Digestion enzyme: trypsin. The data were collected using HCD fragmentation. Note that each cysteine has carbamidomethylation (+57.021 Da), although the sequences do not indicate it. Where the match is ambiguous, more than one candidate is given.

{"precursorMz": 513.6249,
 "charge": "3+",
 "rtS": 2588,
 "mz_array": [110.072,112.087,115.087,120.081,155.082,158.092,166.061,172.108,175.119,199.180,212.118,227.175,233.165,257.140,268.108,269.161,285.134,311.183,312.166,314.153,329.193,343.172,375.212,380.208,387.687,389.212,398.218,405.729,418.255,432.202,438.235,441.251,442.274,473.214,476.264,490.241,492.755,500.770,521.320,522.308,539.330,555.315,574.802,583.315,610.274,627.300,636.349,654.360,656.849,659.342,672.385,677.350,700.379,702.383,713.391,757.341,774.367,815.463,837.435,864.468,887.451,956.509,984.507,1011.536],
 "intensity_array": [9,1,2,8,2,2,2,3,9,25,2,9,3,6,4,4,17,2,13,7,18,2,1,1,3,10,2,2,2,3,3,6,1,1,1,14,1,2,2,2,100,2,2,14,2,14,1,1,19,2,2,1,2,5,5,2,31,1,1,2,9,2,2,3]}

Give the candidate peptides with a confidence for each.
- ILFHFARDPLPGR, very high

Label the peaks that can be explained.
110.072: immonium H; 112.087: immonium R-NH3; 120.081: immonium F; 155.082: int(PG); 158.092: y1-NH3; 175.119: y1; 199.180: a2; 227.175: b2; 257.140: int(FH-CO); 285.134: int(FH); 311.183: y3-H2O; 312.166: y3-NH3; 329.193: y3; 343.172: int(ARD); 375.212: int(FAR); 389.212: y10+++; 398.218: int(LFH); 405.729: y7++; 432.202: int(FHF); 438.235: y11+++; 441.251: y8++; 442.274: y4; 490.241: int(FARD); 500.770: b8++; 522.308: y5-NH3; 539.330: y5; 574.802: y10-NH3++; 583.315: y10++; 636.349: y6-H2O; 654.360: y6; 656.849: y11++; 713.391: y12++; 864.468: y8-NH3; 1011.536: y9-NH3